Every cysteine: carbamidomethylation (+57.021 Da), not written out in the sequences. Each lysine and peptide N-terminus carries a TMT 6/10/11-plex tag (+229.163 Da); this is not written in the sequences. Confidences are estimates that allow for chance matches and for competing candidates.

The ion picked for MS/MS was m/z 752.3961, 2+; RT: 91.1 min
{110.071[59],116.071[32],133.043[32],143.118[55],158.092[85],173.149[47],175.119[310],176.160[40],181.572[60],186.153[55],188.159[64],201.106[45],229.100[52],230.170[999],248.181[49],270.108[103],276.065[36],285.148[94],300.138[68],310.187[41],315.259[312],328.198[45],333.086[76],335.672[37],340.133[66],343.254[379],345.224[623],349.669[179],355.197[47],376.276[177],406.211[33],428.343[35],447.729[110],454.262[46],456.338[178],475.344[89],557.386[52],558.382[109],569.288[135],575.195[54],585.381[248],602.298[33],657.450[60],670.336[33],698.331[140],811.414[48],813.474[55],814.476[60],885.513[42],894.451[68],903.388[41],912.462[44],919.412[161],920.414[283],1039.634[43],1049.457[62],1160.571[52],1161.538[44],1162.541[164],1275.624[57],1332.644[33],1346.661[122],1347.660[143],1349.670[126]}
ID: IIEPMACDGLR
Probability: 99%
Modifications: only the fixed ones; Share of listed intensity explained: 52%; Bond coverage: 6 of 10; Organism: Mus musculus; Observed mass: 1502.778 Da; Order taken from the database: P4-M5, A6-D8, G9-L10
Assigned peaks:
{110.071[59] = unassigned,116.071[32] = unassigned,133.043[32] = imm(C(cam)),143.118[55] = unassigned,158.092[85] = y1-NH3,173.149[47] = unassigned,175.119[310] = y1,176.160[40] = unassigned,181.572[60] = unassigned,186.153[55] = unassigned,188.159[64] = unassigned,201.106[45] = unassigned,229.100[52] = unassigned,230.170[999] = cleaved tag,248.181[49] = unassigned,270.108[103] = unassigned,276.065[36] = unassigned,285.148[94] = unassigned,300.138[68] = internal PMA,310.187[41] = unassigned,315.259[312] = a1,328.198[45] = y3-NH3,333.086[76] = internal CDG,335.672[37] = unassigned,340.133[66] = unassigned,343.254[379] = b1,345.224[623] = y3,349.669[179] = unassigned,355.197[47] = unassigned,376.276[177] = unassigned,406.211[33] = unassigned,428.343[35] = a2,447.729[110] = unassigned,454.262[46] = unassigned,456.338[178] = b2,475.344[89] = unassigned,557.386[52] = a3,558.382[109] = unassigned,569.288[135] = unassigned,575.195[54] = internal PMACD,585.381[248] = b3,602.298[33] = unassigned,657.450[60] = unassigned,670.336[33] = unassigned,698.331[140] = unassigned,811.414[48] = unassigned,813.474[55] = b5,814.476[60] = unassigned,885.513[42] = unassigned,894.451[68] = unassigned,903.388[41] = unassigned,912.462[44] = unassigned,919.412[161] = y8,920.414[283] = unassigned,1039.634[43] = unassigned,1049.457[62] = unassigned,1160.571[52] = unassigned,1161.538[44] = y10,1162.541[164] = unassigned,1275.624[57] = unassigned,1332.644[33] = unassigned,1346.661[122] = unassigned,1347.660[143] = unassigned,1349.670[126] = unassigned}

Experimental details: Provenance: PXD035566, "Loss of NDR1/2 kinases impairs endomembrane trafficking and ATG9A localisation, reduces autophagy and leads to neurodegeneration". In terms of species, the sample is from Mus musculus. Experimental condition: strain: C57BL/6J background; material: hippocampus; time: postnatal day 20; extract: total proteome (phospho-enrichment flow-through), high-pH reversed-phase fraction; tmt mix: 5 control and 5 Ndr1/2 double knockout hippocampi; fraction: high-pH fraction 4. Digestion enzyme: trypsin. Fragmentation was carried out by HCD, with Orbitrap Eclipse as the instrument.